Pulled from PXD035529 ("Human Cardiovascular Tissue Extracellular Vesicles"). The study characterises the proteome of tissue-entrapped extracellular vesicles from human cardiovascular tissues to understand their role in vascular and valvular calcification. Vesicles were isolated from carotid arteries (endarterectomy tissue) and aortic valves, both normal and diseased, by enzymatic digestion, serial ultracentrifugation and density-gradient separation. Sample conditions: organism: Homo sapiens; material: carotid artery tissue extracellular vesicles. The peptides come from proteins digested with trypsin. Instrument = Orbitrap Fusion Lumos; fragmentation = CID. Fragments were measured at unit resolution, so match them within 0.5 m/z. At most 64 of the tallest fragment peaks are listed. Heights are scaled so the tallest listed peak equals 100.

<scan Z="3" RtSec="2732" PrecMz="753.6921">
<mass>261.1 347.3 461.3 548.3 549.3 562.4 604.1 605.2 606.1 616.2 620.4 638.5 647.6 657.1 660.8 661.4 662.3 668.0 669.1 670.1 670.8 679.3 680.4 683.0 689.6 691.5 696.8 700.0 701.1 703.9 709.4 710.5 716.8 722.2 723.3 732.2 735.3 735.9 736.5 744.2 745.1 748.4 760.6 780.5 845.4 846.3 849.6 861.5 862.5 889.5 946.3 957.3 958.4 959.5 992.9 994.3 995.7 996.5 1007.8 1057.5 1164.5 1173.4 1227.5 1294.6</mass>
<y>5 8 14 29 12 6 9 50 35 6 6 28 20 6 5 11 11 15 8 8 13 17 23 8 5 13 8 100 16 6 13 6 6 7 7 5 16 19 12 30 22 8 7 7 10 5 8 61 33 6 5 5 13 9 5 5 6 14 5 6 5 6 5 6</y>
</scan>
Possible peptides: {"IYRAEDIPQM(diox)DDAFSQTVK": "90%"}
Modified residues: dioxidation on M10; Elemental formula: C97H151N25O35S; Monoisotopic mass: 2258.0525 Da; Share of listed intensity explained: 33%; Cleavages seen: 10 of 18; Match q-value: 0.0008; Protein: Myoferlin (MYOF, Q9NZM1); Protein positions: 364-382
Interpreted peaks: 347.3 (y3); 562.4 (y5); 683.0 (b11++); 700.0 (y12++); 709.4 (y6); 710.5 (y6 isotope); 748.4 (b6); 780.5 (y7); 849.6 (b14++); 861.5 (b7); 862.5 (b7 isotope); 957.3 (b16++); 958.4 (b8); 959.5 (b8 isotope); 1007.8 (b17++); 1173.4 (y10)